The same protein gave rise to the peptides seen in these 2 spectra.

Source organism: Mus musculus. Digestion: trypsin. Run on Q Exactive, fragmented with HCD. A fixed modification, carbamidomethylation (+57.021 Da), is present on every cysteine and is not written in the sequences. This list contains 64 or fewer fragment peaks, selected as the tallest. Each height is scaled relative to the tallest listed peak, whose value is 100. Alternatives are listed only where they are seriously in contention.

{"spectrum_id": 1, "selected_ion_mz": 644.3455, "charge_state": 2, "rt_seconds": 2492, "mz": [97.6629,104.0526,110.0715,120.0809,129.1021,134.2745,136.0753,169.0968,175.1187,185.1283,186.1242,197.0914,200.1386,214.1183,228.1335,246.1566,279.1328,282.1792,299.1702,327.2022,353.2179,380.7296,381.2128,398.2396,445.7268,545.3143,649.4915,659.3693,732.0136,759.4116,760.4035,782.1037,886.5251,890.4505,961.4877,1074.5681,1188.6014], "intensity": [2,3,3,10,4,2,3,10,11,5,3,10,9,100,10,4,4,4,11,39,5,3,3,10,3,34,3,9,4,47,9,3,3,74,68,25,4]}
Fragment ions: 104.0526 immonium M; 175.1187 y1; 185.1283 internal LA; 186.1242 a2; 197.0914 b2-NH3; 200.1386 internal NL-CO; 214.1183 b2; 228.1335 internal NL; 246.1566 y2; 299.1702 internal NLA; 327.2022 b3; 381.2128 b4-NH3; 398.2396 b4; 445.7268 y7++; 545.3143 y4; 759.4116 y6; 890.4505 y7; 961.4877 y8; 1074.5681 y9
Sequence: VNLAMDVGK(gg)AR (confidence 99%)

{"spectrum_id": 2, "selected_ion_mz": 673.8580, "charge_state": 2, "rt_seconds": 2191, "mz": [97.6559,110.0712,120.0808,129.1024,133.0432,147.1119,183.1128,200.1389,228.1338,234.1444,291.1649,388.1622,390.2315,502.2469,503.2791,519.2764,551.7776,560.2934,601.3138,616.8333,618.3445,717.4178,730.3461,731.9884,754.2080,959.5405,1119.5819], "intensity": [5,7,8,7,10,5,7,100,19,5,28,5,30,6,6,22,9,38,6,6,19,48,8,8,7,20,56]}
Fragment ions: 129.1024 y1-H2O; 133.0432 immonium C(cam); 147.1119 y1; 200.1389 a2; 228.1338 b2; 234.1444 y2; 291.1649 y3; 388.1622 b3; 390.2315 y4; 502.2469 y5-NH3; 519.2764 y5; 551.7776 y9-NH3++; 560.2934 y9++; 601.3138 y6-NH3; 616.8333 y10++; 618.3445 y6; 717.4178 y7; 959.5405 y8; 1119.5819 y9
Sequence: NICK(gg)VVEVGSK (confidence 99%)

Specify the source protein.
Pyruvate kinase PKM (Pkm, P52480).

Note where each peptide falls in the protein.
NICKVVEVGSK (163-173), VNLAMDVGKAR (490-500).

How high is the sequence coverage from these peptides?
4%, that is 22 of 531 residues.